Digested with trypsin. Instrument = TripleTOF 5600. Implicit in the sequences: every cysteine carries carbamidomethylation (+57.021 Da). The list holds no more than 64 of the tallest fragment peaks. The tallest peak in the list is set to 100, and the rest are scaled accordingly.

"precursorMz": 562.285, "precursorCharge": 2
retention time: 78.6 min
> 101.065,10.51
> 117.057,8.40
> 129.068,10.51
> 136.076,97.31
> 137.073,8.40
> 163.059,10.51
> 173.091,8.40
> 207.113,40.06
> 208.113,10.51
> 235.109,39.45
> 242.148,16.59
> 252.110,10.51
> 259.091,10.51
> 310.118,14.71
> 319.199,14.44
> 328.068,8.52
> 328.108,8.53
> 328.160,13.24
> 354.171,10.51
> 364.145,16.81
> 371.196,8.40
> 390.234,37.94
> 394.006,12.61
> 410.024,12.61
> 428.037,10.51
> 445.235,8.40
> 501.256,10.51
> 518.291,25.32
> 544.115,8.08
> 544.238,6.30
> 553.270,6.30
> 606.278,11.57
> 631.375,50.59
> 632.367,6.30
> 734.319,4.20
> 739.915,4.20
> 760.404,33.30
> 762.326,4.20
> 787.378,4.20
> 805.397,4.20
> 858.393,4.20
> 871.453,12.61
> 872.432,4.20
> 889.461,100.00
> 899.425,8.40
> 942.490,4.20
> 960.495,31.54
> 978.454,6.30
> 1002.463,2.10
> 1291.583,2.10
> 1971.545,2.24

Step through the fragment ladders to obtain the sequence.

In neutral form, the 2+ precursor at m/z 562.285 has a mass of 1122.555 Da.

y-ion ladder, read starting at the C-terminus, from H2O plus a proton (19.018):
y ion 319.199: +300.181 = an unresolved gap
y ion 390.234: +71.035 = A
y ion 518.291: +128.057 = Q
y ion 631.375: +113.084 = L/I
y ion 889.461: +258.086 = possibly E + E
y ion 960.495: +71.034 = A
Delta mass, final y ion to intact peptide (MH+): 163.07 = Y

b series, N-terminal end first, starting from the mass of a proton (1.007):
b2 235.109: +234.102 = a gap (could be A + Y, or F + S, or H + P, in either order)
b3 364.145: +129.036 = E
b5 606.278: +242.133 = a gap (could be E + L/I, or K + N, in either order)

From b 364.145, y 631.375 and the neutral mass: 129.05 = E

Putting the steps together: YAEELQA{300.181}. This is not a full sequence. Mass does not tell L from I, so L stands for either.

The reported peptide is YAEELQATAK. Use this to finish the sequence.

TAK weighs 300.180, for the gap of 300.181.
Its calculated mass is 1122.556 Da, and the precursor gives 1122.555.

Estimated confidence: very strong, 99%
Explained peaks: 136.076: imm(Y), 173.091: int. AT, 207.113: a2, 235.109: b2, 242.148: int. LQ, 259.091: int. EE, 319.199: y3, 364.145: b3, 390.234: y4, 445.235: y8^2, 518.291: y5, 553.270: prec-18^2, 606.278: b5, 631.375: y6, 871.453: y8-18, 872.432: y8-17, 889.461: y8, 942.490: y9-18, 960.495: y9